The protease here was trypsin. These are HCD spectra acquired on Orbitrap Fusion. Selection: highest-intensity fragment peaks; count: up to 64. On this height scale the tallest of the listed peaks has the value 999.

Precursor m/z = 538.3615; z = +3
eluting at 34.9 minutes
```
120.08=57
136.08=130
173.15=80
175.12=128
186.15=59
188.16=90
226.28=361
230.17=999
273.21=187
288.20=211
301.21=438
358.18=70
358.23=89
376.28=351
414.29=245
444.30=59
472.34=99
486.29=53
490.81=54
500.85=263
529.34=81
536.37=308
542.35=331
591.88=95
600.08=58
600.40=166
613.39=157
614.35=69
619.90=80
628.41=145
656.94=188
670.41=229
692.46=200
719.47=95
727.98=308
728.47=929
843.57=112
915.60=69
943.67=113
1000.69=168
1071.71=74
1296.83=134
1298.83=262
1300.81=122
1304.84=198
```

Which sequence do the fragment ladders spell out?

Charge 3+ and m/z 538.3615 put the neutral mass of the precursor at 1612.063 Da.

We read the y series from the C-terminus, starting from water plus a proton (19.018):
y1 376.28: +357.26 = K(+229.16)
y 943.67: +567.39 = a stretch that the mass alone does not identify
y 1000.69: +57.02 = G
y 1071.71: +71.02 = A
Delta mass, final y ion to intact peptide (MH+): 541.36 = maybe R + R, after taking off the terminal +229.16

The b series is read from the N-terminus and starts from a proton (1.007):
b1 301.21: +300.20 = A with the terminal +229.16
b2 414.29: +113.08 = L/I
b3 542.35: +128.06 = Q
b4 613.39: +71.04 = A
b5 670.41: +57.02 = G

The steps fix [TMT6plex]-ALQAG<gap 567.39>K[TMT6plex], where a mass stands for residues that they leave open. Any L could be I.

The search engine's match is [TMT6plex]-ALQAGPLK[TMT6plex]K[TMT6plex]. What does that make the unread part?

The gap of 567.39 is PLK[TMT6plex], calculated 567.395.
Whole peptide: calculated 1612.064 Da, measured 1612.063.

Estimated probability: 99%
Peak labels:
- whole tag, 230.17
- a1, 273.21
- b1, 301.21
- y1, 376.28
- b2, 414.29
- y4²⁺, 472.34
- y5²⁺, 500.85
- y6²⁺, 536.37
- b3, 542.35
- y7-NH3²⁺, 591.88
- y7²⁺, 600.40
- b4, 613.39
- y8²⁺, 656.94
- b5, 670.41
- y4, 943.67
- y5, 1000.69
- y6, 1071.71